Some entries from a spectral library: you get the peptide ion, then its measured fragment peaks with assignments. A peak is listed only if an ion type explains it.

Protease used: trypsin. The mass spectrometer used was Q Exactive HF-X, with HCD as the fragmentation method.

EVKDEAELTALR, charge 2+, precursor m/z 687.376
- 175.121:186 y1
- 201.126:347 a2
- 229.121:162 b2
- 288.206:106 y2
- 454.236:153 b4-H2O
- 460.292:130 y4
- 564.807:62 y10-NH3^2
- 583.279:61 b5-H2O
- 622.853:142 y11^2
- 678.369:999 p-H2O^2
- 702.422:194 y6
- 773.460:269 y7
- 902.503:258 y8
- 1017.533:610 y9
- 1145.631:168 y10
Reliability: secure, 99%

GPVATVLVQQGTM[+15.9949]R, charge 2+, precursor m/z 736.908
- 127.088:362 a2
- 155.083:759 b2
- 169.136:389 int PV-CO
- 175.121:219 y1
- 197.131:217 int PV
- 226.158:299 a3
- 254.153:709 b3
- 297.196:289 a4
- 325.190:367 b4
- 408.229:281 b5-H2O
- 426.239:224 b5
- 480.228:252 y4
- 507.299:510 b6-H2O
- 525.309:194 b6
- 608.291:300 y5
- 620.387:250 b7-H2O
- 672.350:282 y6-CH4SO
- 771.419:400 y7-CH4SO
- 835.420:749 y7
- 884.507:633 y8-CH4SO
- 948.504:999 y8
- 983.572:324 y9-CH4SO
- 1047.574:464 y9
- 1084.624:356 y10-CH4SO
- 1148.624:563 y10
- 1155.663:230 y11-CH4SO
- 1219.662:372 y11
Reliability: secure, 99%

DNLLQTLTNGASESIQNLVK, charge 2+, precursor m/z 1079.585
- 147.115:85 y1
- 230.080:636 b2
- 230.116:66 int QT
- 246.184:105 y2
- 315.170:129 a3
- 343.165:999 b3
- 359.270:66 y3
- 456.248:300 b4
- 473.316:140 y4
- 584.312:78 b5
- 601.375:184 y5
- 667.349:119 b6-H2O
- 668.338:111 b6-NH3
- 685.359:145 b6
- 714.461:63 y6
- 780.434:75 b7-H2O
- 781.424:81 b7-NH3
- 801.493:162 y7
- 930.538:73 y8
- 1017.570:249 y9
- 1088.607:90 y10
- 1145.630:289 y11
- 1259.673:239 y12
- 1343.700:67 y13-NH3
- 1360.723:429 y13
- 1473.808:159 y14
- 1574.858:198 y15
- 1685.898:63 y16-NH3
- 1702.920:80 y16
Reliability: secure, 99%